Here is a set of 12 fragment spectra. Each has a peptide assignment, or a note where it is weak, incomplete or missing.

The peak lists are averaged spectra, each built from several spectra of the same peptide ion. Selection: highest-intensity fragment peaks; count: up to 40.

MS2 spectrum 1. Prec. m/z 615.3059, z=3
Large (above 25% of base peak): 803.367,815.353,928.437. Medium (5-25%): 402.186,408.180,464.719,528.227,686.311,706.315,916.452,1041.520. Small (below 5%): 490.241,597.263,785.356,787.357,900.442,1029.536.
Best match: RENQSAEILPSEVDEK
Confidence: 0.90
Elemental formula: C76H126N22O31; Calculated monoisotopic mass: 1842.8959 Da; Matched intensity: 100%; Bonds covered: 6 of 15
Interpreted peaks: 402.19 (y7^2+); 408.18 (b7^2+); 464.72 (b8^2+); 490.24 (y4); 528.23 (internal PSEVD); 597.26 (b5-H2O); 686.31 (b6); 706.32 (y6); 785.36 (y7-H2O); 787.36 (a7); 803.37 (y7); 815.35 (b7); 900.44 (a8); 916.45 (y8); 928.44 (b8); 1029.54 (y9); 1041.52 (b9)

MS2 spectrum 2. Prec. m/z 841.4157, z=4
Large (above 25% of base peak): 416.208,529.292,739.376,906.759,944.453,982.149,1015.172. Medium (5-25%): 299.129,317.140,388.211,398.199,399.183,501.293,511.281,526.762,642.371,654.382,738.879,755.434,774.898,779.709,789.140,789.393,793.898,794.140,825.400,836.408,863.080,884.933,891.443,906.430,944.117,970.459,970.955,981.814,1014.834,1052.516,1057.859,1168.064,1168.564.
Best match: RDFIIMN(deam)HPGQIGN(deam)GYAPVLDC(cam)HTSHIAVK
Confidence: 0.80
Close rivals: RDFIIMNHPGQ(deam)IGN(deam)GYAPVLDC(cam)HTSHIAVK, probability 0.10
The fragments leave the site open.
Interpreted peaks (top candidate): 526.76 (y9^2+); 654.38 (y6); 738.88 (y13^2+); 739.38 (y13^2+ isotope); 755.43 (y7); 789.39 (b14-H2O^2+); 863.08 (y24^3+); 891.44 (b7); 906.76 (y25^3+); 944.45 (y26^3+); 970.46 (y18^2+); 970.96 (y18^2+ isotope); 982.15 (y27^3+); 1052.52 (y9); 1168.06 (y22^2+); 1168.56 (y22^2+ isotope)

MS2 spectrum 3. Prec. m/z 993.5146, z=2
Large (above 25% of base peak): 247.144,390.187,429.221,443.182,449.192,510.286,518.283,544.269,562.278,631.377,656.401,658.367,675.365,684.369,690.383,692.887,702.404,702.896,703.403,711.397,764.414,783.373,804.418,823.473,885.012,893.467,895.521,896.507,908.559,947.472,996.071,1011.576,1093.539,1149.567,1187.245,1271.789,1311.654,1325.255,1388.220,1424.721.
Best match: TAFEIIFAFDEAISLGNK
Confidence: 0.90
Elemental formula: C93H140N20O28; Calculated monoisotopic mass: 1985.0146 Da; Matched intensity: 42%; Bonds covered: 7 of 17
Interpreted peaks: 449.19 (b4); 518.28 (y5); 544.27 (b5-H2O); 562.28 (b5); 631.38 (y6); 675.37 (b6); 702.40 (y7); 804.42 (b7-H2O); 893.47 (b8); 1093.54 (y10); 1311.65 (y12); 1424.72 (y13)

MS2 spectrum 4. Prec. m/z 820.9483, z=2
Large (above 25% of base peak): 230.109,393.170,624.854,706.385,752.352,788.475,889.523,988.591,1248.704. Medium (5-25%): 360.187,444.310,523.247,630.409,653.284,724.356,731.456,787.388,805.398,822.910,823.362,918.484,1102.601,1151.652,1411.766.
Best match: TQYPYVTGTSVIALK
Confidence: 0.99
Elemental formula: C76H121N17O23; Calculated monoisotopic mass: 1639.8821 Da; Matched intensity: 90%; Bonds covered: 9 of 14
Interpreted peaks: 230.11 (b2); 360.19 (internal PYV); 393.17 (b3); 444.31 (y4); 523.25 (internal YPYV); 624.85 (y12^2+); 630.41 (y6); 653.28 (b5); 706.39 (y13^2+); 724.36 (a6); 731.46 (y7); 752.35 (b6); 788.48 (y8); 889.52 (y9); 988.59 (y10); 1151.65 (y11); 1248.70 (y12); 1411.77 (y13)

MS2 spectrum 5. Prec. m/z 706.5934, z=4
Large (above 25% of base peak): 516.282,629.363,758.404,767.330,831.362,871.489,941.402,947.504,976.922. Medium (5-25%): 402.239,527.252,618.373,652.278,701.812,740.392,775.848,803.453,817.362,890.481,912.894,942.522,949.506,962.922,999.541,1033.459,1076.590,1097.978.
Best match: TAVHDTFSYGSHVMQYGALELNVQR
Confidence: 0.90
Elemental formula: C124H187N35O39S; Calculated monoisotopic mass: 2822.3446 Da; Matched intensity: 83%; Bonds covered: 11 of 24
Interpreted peaks: 402.24 (y3); 516.28 (y4); 629.36 (y5); 652.28 (b12^2+); 701.81 (b13^2+); 740.39 (y6-H2O); 758.40 (y6); 767.33 (b14^2+); 831.36 (b15^2+); 871.49 (y7); 912.89 (b16^2+); 941.40 (b17^2+); 942.52 (y8); 976.92 (b18^2+); 999.54 (y9); 1033.46 (b19^2+); 1097.98 (b20^2+)

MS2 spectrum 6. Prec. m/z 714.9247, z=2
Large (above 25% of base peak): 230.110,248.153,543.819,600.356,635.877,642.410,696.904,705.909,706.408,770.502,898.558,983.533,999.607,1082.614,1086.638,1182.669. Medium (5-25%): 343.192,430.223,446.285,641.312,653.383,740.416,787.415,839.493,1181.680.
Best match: SAAISTQKPVVVTK
Confidence: 0.99
Elemental formula: C63H113N17O20; Calculated monoisotopic mass: 1427.8348 Da; Matched intensity: 89%; Bonds covered: 10 of 13
Interpreted peaks: 230.11 (b3); 248.15 (y2); 343.19 (b4); 430.22 (b5); 446.29 (y4); 543.82 (y10^2+); 600.36 (y11^2+); 635.88 (y12^2+); 641.31 (b7-H2O); 642.41 (y6); 705.91 (prec-H2O^2+); 706.41 (prec-NH3^2+); 770.50 (y7); 787.42 (b8); 898.56 (y8); 983.53 (b10); 999.61 (y9); 1082.61 (b11); 1086.64 (y10); 1181.68 (b12); 1182.67 (y11-NH3)

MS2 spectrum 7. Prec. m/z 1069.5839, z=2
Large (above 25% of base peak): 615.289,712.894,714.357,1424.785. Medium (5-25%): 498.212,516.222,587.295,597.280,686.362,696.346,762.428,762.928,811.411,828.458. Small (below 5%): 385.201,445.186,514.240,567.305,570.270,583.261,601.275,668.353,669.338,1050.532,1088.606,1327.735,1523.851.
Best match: SLEDAVVPPAAFINQIAGGLR
Confidence: 0.90
Elemental formula: C96H156N26O29; Calculated monoisotopic mass: 2137.1532 Da; Matched intensity: 94%; Bonds covered: 7 of 20
Interpreted peaks: 385.20 (internal DAVV); 445.19 (b4); 498.21 (b5-H2O); 516.22 (b5); 587.30 (a6); 597.28 (b6-H2O); 615.29 (b6); 686.36 (a7); 696.35 (b7-H2O); 712.89 (y14^2+); 714.36 (b7); 762.43 (y15^2+); 762.93 (y15^2+ isotope); 811.41 (b8); 828.46 (y8); 1050.53 (b11); 1088.61 (y10); 1327.74 (y13); 1424.79 (y14); 1523.85 (y15)

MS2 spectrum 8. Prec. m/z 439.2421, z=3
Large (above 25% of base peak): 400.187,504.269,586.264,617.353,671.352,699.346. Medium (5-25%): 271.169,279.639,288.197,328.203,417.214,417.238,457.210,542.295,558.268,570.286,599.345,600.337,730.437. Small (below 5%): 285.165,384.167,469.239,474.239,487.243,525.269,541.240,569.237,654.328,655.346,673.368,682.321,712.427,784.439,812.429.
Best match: RQDWLLSELR
Confidence: 0.99
Elemental formula: C58H94N18O17; Calculated monoisotopic mass: 1314.7044 Da; Matched intensity: 88%; Bonds covered: 7 of 9
Interpreted peaks: 271.17 (y2-NH3); 285.17 (b2); 288.20 (y2); 400.19 (b3); 417.24 (y3); 487.24 (y4-NH3); 504.27 (y4); 558.27 (a4); 569.24 (b4-NH3); 586.26 (b4); 599.35 (y5-H2O); 617.35 (y5); 671.35 (a5); 682.32 (b5-NH3); 699.35 (b5); 712.43 (y6-H2O); 730.44 (y6); 784.44 (a6); 812.43 (b6)

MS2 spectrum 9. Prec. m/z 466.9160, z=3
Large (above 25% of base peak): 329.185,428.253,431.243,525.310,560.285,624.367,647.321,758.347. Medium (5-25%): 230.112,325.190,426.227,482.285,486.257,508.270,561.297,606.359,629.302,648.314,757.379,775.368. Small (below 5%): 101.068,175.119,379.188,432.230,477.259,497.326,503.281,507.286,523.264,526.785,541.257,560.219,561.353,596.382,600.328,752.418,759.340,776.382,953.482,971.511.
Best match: TQVVPVQSEGAQR
Confidence: 0.99
Elemental formula: C58H99N19O21; Calculated monoisotopic mass: 1397.7263 Da; Matched intensity: 93%; Bonds covered: 9 of 12
Interpreted peaks: 175.12 (y1); 230.11 (b2); 325.19 (internal PVQ); 329.19 (b3); 379.19 (y7-H2O^2+); 428.25 (b4); 431.24 (y4); 477.26 (y9-H2O^2+); 486.26 (y9^2+); 507.29 (b5-H2O); 508.27 (b5-NH3); 525.31 (b5); 526.79 (y10-H2O^2+); 560.29 (y5); 561.30 (y5 isotope); 596.38 (a6); 606.36 (b6-H2O); 624.37 (b6); 629.30 (y6-H2O); 647.32 (y6); 648.31 (y6 isotope); 752.42 (b7); 757.38 (y7-H2O); 758.35 (y7-NH3); 759.34 (y7-NH3 isotope); 775.37 (y7); 776.38 (y7 isotope); 953.48 (y9-H2O); 971.51 (y9)

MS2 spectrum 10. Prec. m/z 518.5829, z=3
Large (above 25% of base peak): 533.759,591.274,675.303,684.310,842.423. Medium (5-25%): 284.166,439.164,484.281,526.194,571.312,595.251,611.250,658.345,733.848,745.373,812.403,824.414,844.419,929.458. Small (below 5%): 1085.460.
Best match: SVWDHSPSSSSIHK
Confidence: 0.99
Elemental formula: C67H100N20O23; Calculated monoisotopic mass: 1552.7270 Da; Matched intensity: 91%; Bonds covered: 11 of 13
Interpreted peaks: 284.17 (y2); 439.16 (internal WDH); 484.28 (y4); 526.19 (internal WDHS); 533.76 (y10^2+); 571.31 (y5); 591.27 (y11^2+); 658.35 (y6); 675.30 (y12-H2O^2+); 684.31 (y12^2+); 733.85 (y13^2+); 745.37 (y7); 824.41 (y8-H2O); 842.42 (y8); 929.46 (y9)

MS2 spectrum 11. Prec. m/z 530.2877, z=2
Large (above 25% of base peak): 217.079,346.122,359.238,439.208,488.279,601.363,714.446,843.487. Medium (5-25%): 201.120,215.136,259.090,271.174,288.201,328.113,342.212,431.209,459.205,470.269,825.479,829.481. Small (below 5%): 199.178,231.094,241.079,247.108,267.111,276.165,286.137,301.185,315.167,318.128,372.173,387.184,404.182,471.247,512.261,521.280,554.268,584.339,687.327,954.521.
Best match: SEEILEAIR
Confidence: 0.99
Elemental formula: C45H78N12O17; Calculated monoisotopic mass: 1058.5608 Da; Matched intensity: 84%; Bonds covered: 6 of 8
Interpreted peaks: 217.08 (b2); 231.09 (internal EE-CO); 241.08 (internal EE-H2O); 259.09 (internal EE); 271.17 (y2-NH3); 288.20 (y2); 301.19 (y5^2+); 318.13 (a3); 328.11 (b3-H2O); 342.21 (y3-NH3); 346.12 (b3); 359.24 (y3); 372.17 (internal EEI); 431.21 (a4); 459.21 (b4); 470.27 (y4-H2O); 488.28 (y4); 521.28 (prec-H2O^2+); 584.34 (y5-NH3); 601.36 (y5); 714.45 (y6); 825.48 (y7-H2O); 843.49 (y7); 954.52 (y8-H2O)

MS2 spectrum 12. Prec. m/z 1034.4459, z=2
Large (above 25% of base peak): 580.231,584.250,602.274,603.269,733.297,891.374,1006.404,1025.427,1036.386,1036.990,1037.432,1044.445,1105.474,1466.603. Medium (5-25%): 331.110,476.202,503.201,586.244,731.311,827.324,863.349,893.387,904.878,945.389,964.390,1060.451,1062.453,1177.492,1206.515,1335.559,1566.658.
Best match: TASNEVMETVDPDVGDTC(cam)K
Confidence: 0.99
Elemental formula: C82H134N22O36S2; Calculated monoisotopic mass: 2066.8773 Da; Matched intensity: 63%; Bonds covered: 9 of 18
Interpreted peaks: 503.20 (b5); 580.23 (y5); 584.25 (b6-H2O); 602.27 (b6); 733.30 (b7); 891.37 (y8); 904.88 (y16^2+); 945.39 (b9-H2O); 1006.40 (y9); 1025.43 (prec-H2O^2+); 1044.45 (b10-H2O); 1062.45 (b10); 1105.47 (y10); 1177.49 (b11); 1206.52 (y11); 1335.56 (y12); 1466.60 (y13)

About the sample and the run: Sample organism: Zea mays. MS/MS fragmentation: CID.